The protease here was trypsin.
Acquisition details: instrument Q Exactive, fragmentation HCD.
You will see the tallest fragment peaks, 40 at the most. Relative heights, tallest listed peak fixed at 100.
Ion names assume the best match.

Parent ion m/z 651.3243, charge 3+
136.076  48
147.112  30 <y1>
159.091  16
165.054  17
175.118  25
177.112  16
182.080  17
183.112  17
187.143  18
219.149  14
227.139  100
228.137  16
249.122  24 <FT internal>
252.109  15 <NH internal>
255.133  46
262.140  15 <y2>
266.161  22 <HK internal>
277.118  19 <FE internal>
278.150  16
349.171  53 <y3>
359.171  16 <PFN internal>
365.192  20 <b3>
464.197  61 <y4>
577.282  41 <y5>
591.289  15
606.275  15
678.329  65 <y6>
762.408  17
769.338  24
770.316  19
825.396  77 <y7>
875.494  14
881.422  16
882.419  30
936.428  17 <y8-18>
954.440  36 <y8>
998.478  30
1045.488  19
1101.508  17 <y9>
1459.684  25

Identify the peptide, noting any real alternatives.
1. LNHKPFNFEFTIDSDK - 0.99

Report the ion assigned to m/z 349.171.
That peak, m/z 349.171, is y3: the last 3 residues (SDK), charge 1+.